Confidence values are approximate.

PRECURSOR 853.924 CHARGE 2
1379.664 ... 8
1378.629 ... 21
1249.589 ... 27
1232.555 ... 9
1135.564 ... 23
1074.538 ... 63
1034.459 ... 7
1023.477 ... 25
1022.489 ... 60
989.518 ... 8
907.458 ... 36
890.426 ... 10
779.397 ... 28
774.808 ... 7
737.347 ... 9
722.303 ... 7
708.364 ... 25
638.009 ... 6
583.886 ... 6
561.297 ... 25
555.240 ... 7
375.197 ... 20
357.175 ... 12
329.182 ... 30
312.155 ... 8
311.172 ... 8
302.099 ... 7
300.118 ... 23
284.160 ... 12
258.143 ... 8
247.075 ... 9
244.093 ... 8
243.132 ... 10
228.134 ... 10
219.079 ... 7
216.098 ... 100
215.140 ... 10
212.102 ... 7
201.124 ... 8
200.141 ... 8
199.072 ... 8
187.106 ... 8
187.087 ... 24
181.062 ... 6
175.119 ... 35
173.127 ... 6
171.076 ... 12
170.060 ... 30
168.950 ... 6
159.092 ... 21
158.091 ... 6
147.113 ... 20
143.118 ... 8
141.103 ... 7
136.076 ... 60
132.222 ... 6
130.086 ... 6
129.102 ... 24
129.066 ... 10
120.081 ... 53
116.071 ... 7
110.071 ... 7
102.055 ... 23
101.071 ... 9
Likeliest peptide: TNLENLDQAFSVAER
Reliability: 99%
Monoisotopic mass: 1705.8271 Da; Explained intensity: 52%; Source protein: Plectin (PLEC, Q15149); Stretches of unproven order: T1-N2, E4-N5, S11-V12, A13-E14
Assignments: 101.071 -> imm Q | 102.055 -> imm E | 120.081 -> imm F | 158.091 -> y1-NH3 | 175.119 -> y1 | 187.106 -> internal-SV | 199.072 -> b2-NH3 | 215.140 -> internal-LE-CO | 216.098 -> b2 | 228.134 -> internal-NL | 243.132 -> internal-LE | 244.093 -> internal-EN | 258.143 -> internal-SVA | 311.172 -> b3-H2O | 312.155 -> b3-NH3 | 329.182 -> b3 | 357.175 -> internal-NLE | 375.197 -> y3 | 555.240 -> b5-NH3 | 561.297 -> y5 | 708.364 -> y6 | 779.397 -> y7 | 890.426 -> y8-NH3 | 907.458 -> y8 | 1022.489 -> y9 | 1135.564 -> y10

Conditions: Derived from Homo sapiens. Recorded for this sample: run type: fraction series; material: post-mortem brain tissue; clinical group: dementia; fraction: ERLIC fraction 13. Fragment ions were generated by HCD.